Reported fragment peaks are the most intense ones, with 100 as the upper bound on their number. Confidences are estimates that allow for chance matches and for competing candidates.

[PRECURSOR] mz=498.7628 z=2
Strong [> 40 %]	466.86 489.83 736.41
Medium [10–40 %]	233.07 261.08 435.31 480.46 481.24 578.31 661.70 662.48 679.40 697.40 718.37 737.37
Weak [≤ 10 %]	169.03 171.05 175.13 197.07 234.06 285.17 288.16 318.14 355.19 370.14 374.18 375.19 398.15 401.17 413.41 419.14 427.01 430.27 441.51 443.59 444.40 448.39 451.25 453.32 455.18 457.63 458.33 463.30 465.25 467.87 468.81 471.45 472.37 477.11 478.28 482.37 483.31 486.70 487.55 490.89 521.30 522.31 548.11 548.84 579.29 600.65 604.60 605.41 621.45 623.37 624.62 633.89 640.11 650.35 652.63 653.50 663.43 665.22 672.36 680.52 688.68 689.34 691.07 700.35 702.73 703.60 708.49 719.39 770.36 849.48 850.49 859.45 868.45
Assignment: M(ox)IGTGFIGGK (firm, 99%)
Molecular formula: C44H73N11O13S; Calculated mass: 995.5110 Da; Bonds covered: 6 of 9; Neutral mass: 995.511 Da; Order not fixed by the main ion series: I7-K10
What each peak is: y4 at 374.18, y5 at 521.30, y6 at 578.31, y7 at 679.40, y8 at 736.41, y9 at 849.48, b3 at 318.14, b4 at 419.14, b5-H2O at 458.33, a2 at 233.07, b2 or y3 at 261.08, b7-H2O or y8-H2O at 718.37, precursor-H2O++ at 489.83, y6 isotope at 579.29, y7 isotope at 680.52, y8 isotope at 737.37

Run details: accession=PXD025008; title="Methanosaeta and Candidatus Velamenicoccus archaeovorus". Sample conditions: run type: fraction series; organism: Methanosaeta and Candidatus Velamenicoccus archaeovorus (enrichment culture); material: cells; medium: methanogenic medium with limonene as carbon source; extract: 10 000 S pellet (10kS cells); fraction: gel slice 01. The proteins had been digested by trypsin. The mass spectrometer used was LTQ Orbitrap Velos, with CID as the fragmentation method. The fragment scans are low resolution (about ±0.5 m/z).